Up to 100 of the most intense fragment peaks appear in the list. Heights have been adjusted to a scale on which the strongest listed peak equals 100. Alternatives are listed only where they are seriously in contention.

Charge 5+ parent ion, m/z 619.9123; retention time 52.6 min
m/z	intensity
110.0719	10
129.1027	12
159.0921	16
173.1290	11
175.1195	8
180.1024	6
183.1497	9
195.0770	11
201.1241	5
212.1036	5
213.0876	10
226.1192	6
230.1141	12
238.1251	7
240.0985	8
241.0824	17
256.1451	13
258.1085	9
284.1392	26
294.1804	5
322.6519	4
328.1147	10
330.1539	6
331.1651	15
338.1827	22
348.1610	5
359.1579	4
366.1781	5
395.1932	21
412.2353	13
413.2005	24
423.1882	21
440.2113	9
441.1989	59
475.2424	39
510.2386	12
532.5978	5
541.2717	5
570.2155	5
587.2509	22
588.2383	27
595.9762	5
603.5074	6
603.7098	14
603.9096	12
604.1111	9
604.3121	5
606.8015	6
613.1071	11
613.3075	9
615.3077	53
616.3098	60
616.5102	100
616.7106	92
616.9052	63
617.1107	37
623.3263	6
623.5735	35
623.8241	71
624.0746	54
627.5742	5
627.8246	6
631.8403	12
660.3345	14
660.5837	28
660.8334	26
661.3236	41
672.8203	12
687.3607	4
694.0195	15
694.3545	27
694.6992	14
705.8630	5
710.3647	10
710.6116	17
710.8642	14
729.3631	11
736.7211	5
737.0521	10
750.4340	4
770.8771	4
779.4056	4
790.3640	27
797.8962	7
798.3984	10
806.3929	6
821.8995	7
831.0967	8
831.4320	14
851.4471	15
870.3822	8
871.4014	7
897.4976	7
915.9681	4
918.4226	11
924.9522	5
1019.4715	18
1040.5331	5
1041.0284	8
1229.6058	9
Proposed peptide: QESLM(ox)PWKPQLFHLDPITQEWHYR (99%)
Modified residues: oxidation on M5
Error: +4.1 ppm
Explained intensity: 59%
Protein's organism: Homo sapiens
Observed mass: 3094.525 Da
Order taken from the database: Q1-E2, S3-M5, P6-W7, P9-F12, P16-I17
Peak identities: 110.0719 [imm. H]; 159.0921 [imm. W]; 173.1290 [int(SL-CO)]; 175.1195 [y1]; 201.1241 [int(SL)]; 213.0876 [int(DP)]; 226.1192 [int(PQ)]; 230.1141 [a2]; 238.1251 [y3^2+]; 240.0985 [b2-H2O]; 241.0824 [b2-NH3]; 256.1451 [int(PW-CO)]; 258.1085 [b2]; 284.1392 [int(PW)]; 322.6519 [y4-NH3^2+]; 328.1147 [b3-NH3]; 331.1651 [y4^2+]; 338.1827 [y2]; 348.1610 [int(SLM(ox))]; 359.1579 [int(TQE)]; 366.1781 [int(HLD)]; 412.2353 [int(PWK)]; 440.2113 [b4-H2O]; 441.1989 [b4-NH3]; 475.2424 [y3]; 510.2386 [y7^2+]; 587.2509 [b5-H2O]; 588.2383 [b5-NH3]; 606.8015 [y9-NH3^2+]; 615.3077 [y9^2+]; 616.3098 [p-H2O^5+]; 616.5102 [p-NH3^5+]; 616.7106 [p-NH3^5+ isotope]; 661.3236 [y4]; 672.8203 [y10^2+]; 694.0195 [y16^3+]; 694.3545 [y16^3+ isotope]; 729.3631 [y11^2+]; 736.7211 [y17^3+]; 737.0521 [y17^3+ isotope]; 750.4340 [int(PWKPQL)]; 790.3640 [y5]; 797.8962 [y12^2+]; 798.3984 [y12^2+ isotope]; 831.0967 [y19^3+]; 831.4320 [y19^3+ isotope]; 870.3822 [b7-H2O]; 918.4226 [y6]; 924.9522 [b15-H2O^2+]; 1019.4715 [y7]; 1040.5331 [y16^2+]; 1041.0284 [y16^2+ isotope]; 1229.6058 [y9]

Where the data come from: Material from Homo sapiens was analysed. The enzyme used for digestion was trypsin. Fragmentation mode: HCD.